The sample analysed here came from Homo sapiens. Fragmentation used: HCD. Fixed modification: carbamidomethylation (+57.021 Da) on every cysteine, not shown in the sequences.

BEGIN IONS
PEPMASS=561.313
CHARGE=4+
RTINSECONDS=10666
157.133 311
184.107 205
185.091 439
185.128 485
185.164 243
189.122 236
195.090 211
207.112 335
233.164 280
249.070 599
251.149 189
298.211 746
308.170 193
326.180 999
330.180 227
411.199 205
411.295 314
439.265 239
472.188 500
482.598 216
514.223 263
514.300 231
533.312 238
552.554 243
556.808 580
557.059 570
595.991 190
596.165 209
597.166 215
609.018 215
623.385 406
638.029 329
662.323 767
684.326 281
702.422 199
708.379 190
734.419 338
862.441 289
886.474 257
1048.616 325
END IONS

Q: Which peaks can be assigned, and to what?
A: {"189.122": "y2 +GL", "326.180": "y3 +H", "439.265": "y4 +I", "623.385": "y6 +AL", "1048.616": "y10", "702.422": "y13^2 +LNK", "514.300": "y14^3 +H", "533.312": "y15^3 +G", "609.018": "y17^3 +NL", "638.029": "y18^3 +S", "308.170": "y3-H2O", "734.419": "y7-NH3", "514.223": "b5-H2O", "684.326": "b7-H2O", "411.199": "b8-H2O^2", "556.808": "precursor-H2O^4", "557.059": "precursor-NH3^4", "157.133": "int. AL-CO", "185.091": "int. PS", "185.128": "int. AL", "251.149": "int. HL", "298.211": "int. ALI"}

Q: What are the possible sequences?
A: QTTSNLGHLNKPSIQALIHGL - very strong